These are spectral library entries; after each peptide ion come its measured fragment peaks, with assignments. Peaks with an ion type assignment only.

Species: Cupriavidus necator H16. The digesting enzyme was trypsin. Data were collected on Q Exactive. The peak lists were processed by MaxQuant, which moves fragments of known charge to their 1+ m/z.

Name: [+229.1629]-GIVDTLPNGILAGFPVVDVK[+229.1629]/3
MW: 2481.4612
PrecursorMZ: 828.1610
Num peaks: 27
120.082 49 immonium F
157.135 7 LA-CO internal
169.135 34 PV-CO internal
185.130 11 LA internal
197.130 30 PV internal
212.104 30 PN internal
230.172 86 cleaved tag
242.151 8 LAG internal
269.126 66 PNG internal
376.278 92 y1
382.210 12 LPNG internal
400.278 11 b2
411.226 14 PVVD internal
475.347 64 y2
499.347 10 b3
590.372 31 y3
614.374 34 b4
689.442 30 y4
697.409 10 b5-H2O
715.421 50 b5
788.511 12 y5
810.494 22 b6-H2O
885.564 100 y6
1089.653 18 y8
1096.624 95 b9
1160.689 11 y9
1209.710 20 b10
Conf.: 0.99

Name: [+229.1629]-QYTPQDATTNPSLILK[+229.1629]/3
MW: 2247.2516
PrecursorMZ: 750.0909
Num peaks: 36
136.077 14 immonium Y
157.098 7 PS-CO internal
167.083 13 PS-H2O internal
185.093 20 PS internal
187.072 4 DA internal
212.104 4 NP internal
216.099 4 TN internal
226.120 13 PQ internal
230.171 41 cleaved tag
280.167 11 PSL-H2O internal
298.178 12 PSL internal
330.235 4 a1
341.147 42 PQD internal
358.230 17 b1
376.277 73 y1
411.262 4 PSLI internal
412.182 4 PQDA internal
489.362 70 y2
493.299 4 a2
521.294 24 b2
594.347 8 a3
602.446 40 y3
604.331 10 b3-H2O
622.342 100 b3
715.529 18 y4
802.562 14 y5
847.453 15 b5
899.615 42 y6
944.469 7 b6-H2O
962.479 36 b6
1013.657 4 y7
1033.517 17 b7
1116.553 8 b8-H2O
1134.570 13 b8
1217.603 7 b9-H2O
1349.655 6 b10
Conf.: 0.99

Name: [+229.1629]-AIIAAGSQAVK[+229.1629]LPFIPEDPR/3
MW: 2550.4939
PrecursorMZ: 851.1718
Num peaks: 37
101.072 1 immonium Q
102.056 2 immonium E
112.088 2 immonium R-NH3
120.082 3 immonium F
158.093 2 y1-NH3
175.120 18 y1
230.172 18 cleaved tag
245.130 3 PF internal
254.162 2 y2-H2O
255.147 6 y2-NH3
272.173 100 y2
273.214 4 a1
301.209 10 b1
342.131 2 PED internal
358.214 2 LPF internal
386.299 2 a2
414.293 10 b2
527.377 8 b3
598.415 7 b4
613.294 1 y5
669.453 4 b5
699.334 1 PFIPED internal
726.473 2 b6
941.560 1 b8
970.498 2 y8
1012.604 3 b9
1111.674 3 b10
1440.937 2 a11
1468.931 21 b11
1554.019 2 a12
1582.014 18 b12
1679.060 1 b13
1798.142 3 a14
1826.136 11 b14
1911.218 2 a15
1939.218 6 b15
2280.340 7 b18
Conf.: 0.99